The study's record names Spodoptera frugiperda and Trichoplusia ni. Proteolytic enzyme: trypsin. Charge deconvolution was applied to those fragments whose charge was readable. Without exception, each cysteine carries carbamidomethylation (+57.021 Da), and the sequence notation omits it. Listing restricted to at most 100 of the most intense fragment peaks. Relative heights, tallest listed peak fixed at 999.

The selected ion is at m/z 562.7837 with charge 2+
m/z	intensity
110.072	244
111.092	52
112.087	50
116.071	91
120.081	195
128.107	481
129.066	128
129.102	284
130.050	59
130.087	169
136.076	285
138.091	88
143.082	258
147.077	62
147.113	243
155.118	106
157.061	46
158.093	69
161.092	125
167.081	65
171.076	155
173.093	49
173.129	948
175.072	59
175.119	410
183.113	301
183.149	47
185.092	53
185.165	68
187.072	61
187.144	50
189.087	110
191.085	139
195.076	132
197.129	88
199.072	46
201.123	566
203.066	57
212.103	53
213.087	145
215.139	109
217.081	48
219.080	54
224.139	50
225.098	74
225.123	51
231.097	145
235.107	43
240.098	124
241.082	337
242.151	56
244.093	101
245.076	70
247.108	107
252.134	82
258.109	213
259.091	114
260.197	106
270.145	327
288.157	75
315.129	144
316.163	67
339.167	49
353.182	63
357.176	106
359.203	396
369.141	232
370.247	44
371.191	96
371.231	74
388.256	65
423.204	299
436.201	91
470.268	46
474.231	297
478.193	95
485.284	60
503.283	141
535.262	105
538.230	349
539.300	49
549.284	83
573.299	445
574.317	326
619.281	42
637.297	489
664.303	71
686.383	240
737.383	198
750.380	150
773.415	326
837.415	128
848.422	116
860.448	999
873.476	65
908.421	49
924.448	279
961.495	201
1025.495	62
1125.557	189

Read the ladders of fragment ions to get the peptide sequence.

The precursor ion at m/z 562.7837 carries charge 2+, so its neutral mass is 1123.553 Da.

With water plus a proton (19.018) as the starting point, the y ladder from the C-terminus reads:
y1 175.119: +156.101 = R
y3 423.204: +248.085 = maybe M(+15.99) + T; order not shown
y4 538.230: +115.026 = D
y5 637.297: +99.067 = V
y6 750.380: +113.083 = L/I
y7 837.415: +87.035 = S
y8 924.448: +87.033 = S
y9 1025.495: +101.047 = T
Mass difference, last y ion to MH+: 99.07 = V

b series, N-terminal residue first, counted from a proton (1.007):
b2 201.123: +200.116 = maybe L/I + S, or T + V; order not shown
b3 288.157: +87.034 = S

Result: VTSSLVD{248.085}R, incomplete where a mass is shown. Each L may be isoleucine.

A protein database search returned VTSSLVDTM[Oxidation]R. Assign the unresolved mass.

- TM[Oxidation]: calculated 248.083, observed 248.085
Its calculated mass is 1123.554 Da, and the precursor gives 1123.553.

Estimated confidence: near certain, 99%
Annotation: 112.09 = R-NH3 immonium, 158.09 = y1-NH3+, 173.13 = a2+, 175.12 = y1+, 183.11 = b2-H2O+, 201.12 = b2+, 270.15 = b3-H2O+, 288.16 = b3+, 357.18 = b4-H2O+, 359.20 = y3-CH4SO+, 423.20 = y3+, 474.23 = y4-CH4SO+, 538.23 = y4+, 573.30 = y5-CH4SO+, 637.30 = y5+, 686.38 = y6-CH4SO+, 750.38 = y6+, 773.42 = y7-CH4SO+, 837.42 = y7+, 860.45 = y8-CH4SO+, 924.45 = y8+, 961.50 = y9-CH4SO+, 1025.50 = y9+